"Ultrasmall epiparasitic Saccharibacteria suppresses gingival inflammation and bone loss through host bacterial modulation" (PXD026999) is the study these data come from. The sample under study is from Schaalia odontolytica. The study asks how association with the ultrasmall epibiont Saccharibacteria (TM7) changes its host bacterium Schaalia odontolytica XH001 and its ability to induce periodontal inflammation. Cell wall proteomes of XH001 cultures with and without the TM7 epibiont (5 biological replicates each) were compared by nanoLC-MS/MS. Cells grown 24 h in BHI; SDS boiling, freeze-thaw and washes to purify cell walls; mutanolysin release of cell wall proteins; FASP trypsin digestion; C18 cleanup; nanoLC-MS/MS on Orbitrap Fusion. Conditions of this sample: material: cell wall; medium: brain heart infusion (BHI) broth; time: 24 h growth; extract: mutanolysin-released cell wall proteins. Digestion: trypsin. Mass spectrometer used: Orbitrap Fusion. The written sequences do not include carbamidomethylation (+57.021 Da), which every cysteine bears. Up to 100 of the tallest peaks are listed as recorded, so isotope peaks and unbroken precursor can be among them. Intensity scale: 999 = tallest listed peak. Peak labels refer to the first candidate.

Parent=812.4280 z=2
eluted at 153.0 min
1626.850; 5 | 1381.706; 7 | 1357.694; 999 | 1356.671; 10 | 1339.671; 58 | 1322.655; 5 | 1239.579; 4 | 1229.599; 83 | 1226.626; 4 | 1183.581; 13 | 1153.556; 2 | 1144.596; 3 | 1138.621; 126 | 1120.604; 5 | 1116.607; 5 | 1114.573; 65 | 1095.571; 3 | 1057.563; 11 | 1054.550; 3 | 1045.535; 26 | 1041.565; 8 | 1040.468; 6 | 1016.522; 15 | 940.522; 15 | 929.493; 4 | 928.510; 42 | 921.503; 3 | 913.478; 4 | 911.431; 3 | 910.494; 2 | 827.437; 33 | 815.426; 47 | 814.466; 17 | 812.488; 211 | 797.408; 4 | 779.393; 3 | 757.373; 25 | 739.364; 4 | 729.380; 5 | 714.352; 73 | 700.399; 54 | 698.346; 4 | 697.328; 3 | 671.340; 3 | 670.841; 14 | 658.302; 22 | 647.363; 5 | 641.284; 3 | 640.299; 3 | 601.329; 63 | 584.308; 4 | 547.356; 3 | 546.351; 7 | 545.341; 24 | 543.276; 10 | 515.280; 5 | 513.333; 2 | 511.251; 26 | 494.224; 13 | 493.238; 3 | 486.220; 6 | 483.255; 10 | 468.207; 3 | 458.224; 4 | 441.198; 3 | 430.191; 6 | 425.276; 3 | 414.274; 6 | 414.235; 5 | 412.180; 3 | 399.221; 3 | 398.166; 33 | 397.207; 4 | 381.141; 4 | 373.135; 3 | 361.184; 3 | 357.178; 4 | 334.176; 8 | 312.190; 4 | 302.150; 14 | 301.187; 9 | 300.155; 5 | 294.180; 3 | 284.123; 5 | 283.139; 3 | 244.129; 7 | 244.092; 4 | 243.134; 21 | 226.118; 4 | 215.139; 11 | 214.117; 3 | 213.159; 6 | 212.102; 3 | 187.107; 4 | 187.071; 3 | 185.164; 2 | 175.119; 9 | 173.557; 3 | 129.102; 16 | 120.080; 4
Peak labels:
mz,ion
175.119,y1
714.352,y7
827.437,y8
940.522,y9
1041.565,y10
1138.621,y11
1381.706,y14
243.134,b2
300.155,b3
357.178,b4
486.220,b5
797.408,b8
910.494,b9
697.328,y7-17
1120.604,y11-18
468.207,b5-18
779.393,b8-18
215.139,a2
458.224,a5
Candidate: LEGGEPTIIPNAEGAR - 85%; or something else - 15%
Elemental formula: C69H114N20O25 | Mass error: +9.3 ppm | Bond coverage: 9 of 15 | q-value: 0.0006 | Protein: Chaperone protein DnaK (dnaK, A0A0V8RYB4) | Observed mass: 1622.841 Da | Specificity: one end was not made by the enzyme | Stretches of unproven order: L1-E2, P10-A15